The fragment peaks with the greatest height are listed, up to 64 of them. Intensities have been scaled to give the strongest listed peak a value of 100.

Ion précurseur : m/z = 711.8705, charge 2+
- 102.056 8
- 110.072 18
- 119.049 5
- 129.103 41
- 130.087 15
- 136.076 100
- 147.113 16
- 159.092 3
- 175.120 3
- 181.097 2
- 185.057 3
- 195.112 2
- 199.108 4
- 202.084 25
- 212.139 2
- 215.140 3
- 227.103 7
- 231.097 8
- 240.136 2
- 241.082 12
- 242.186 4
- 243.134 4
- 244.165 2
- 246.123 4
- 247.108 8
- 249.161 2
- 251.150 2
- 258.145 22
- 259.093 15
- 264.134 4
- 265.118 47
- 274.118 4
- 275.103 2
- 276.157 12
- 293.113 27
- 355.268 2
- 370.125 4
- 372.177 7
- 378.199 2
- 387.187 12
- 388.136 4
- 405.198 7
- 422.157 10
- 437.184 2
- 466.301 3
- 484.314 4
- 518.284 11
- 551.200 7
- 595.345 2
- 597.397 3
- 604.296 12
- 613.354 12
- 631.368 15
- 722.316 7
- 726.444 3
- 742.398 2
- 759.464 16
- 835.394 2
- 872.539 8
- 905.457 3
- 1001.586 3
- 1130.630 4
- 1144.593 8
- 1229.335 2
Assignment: YEEEIKLLEEK - high
Calculated mass: 1421.7290 Da
Precursor mass error: -1.8 ppm
Explained intensity: 75%
Backbone bonds with an ion: 9 of 10
Observed mass: 1421.726 Da
Order not shown by the fragments: Y1-E2
Assigned peaks:
- y1+, 147.113
- y2+, 276.157
- y3+, 405.198
- y4+, 518.284
- y5+, 631.368
- y6+, 759.464
- y7+, 872.539
- y8+, 1001.586
- y9+, 1130.630
- b2+, 293.113
- b3+, 422.157
- b4+, 551.200
- b7+, 905.457
- y1-H2O+, 129.103
- y1-NH3+, 130.087
- y2-H2O+, 258.145
- y3-H2O+, 387.187
- y5-H2O+, 613.354
- b2-H2O+, 275.103
- a2+, 265.118
- internal-EI-CO, 215.140
- internal-EE-CO, 231.097
- internal-EE-H2O, 241.082
- internal-IK, 242.186
- internal-EI, 243.134
- internal-EE, 259.093
- internal-EEE-H2O, 370.125
- internal-EEI, 372.177
- internal-EEE, 388.136
- internal-EIKL, 484.314
- imm. E, 102.056
- imm. Y, 136.076

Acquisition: Material from Homo sapiens was analysed. The sample: material: primary fibroblasts; treatment: untreated control; extract: nuclear protein fraction; method: LC-MS/MS Q Exactive, data-dependent, label-free. The enzyme used for digestion was trypsin. Acquired with HCD fragmentation.